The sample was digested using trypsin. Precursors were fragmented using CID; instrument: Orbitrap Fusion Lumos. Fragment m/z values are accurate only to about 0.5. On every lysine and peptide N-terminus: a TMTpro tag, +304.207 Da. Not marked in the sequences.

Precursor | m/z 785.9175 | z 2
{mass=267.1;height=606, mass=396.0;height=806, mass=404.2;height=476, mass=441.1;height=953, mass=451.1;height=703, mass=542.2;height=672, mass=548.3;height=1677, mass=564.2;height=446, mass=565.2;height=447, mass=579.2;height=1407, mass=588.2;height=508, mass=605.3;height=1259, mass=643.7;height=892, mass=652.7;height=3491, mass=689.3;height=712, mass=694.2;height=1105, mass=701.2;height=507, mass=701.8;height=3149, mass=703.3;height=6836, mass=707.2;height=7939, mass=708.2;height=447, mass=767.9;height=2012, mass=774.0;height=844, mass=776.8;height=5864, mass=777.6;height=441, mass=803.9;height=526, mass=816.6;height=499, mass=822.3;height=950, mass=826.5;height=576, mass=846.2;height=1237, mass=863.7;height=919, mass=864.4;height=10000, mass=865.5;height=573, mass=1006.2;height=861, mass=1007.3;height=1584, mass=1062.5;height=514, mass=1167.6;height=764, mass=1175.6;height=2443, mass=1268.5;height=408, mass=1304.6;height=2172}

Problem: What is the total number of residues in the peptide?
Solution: It contains 12 residues.

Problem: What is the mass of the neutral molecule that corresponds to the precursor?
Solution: First m/z − 1.00728, then × 2: 1569.820 Da.

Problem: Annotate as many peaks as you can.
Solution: y2 at 267.1; y3 at 396.0; b1 at 404.2; b3 at 548.3; y6-H2O at 689.3; y6 at 707.2; p-H2O++ at 776.8; b6 at 864.4; b6 13C at 865.5; b8 at 1062.5; y11 at 1167.6; b9 at 1175.6; b10 at 1304.6

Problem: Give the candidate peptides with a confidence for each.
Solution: VGSTSQPTLETF
How sure: near certain, 99%
Other contenders: none close

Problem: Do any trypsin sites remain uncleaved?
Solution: The peptide contains none.

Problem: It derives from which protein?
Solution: Microspherule protein 1 (MCRS1, Q96EZ8), residues 220 to 231.

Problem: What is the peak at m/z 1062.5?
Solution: The ion b8 accounts for m/z 1062.5: the first 8 residues (VGSTSQPT), charge 1+.

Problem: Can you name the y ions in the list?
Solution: y2, y3, y6 and y11.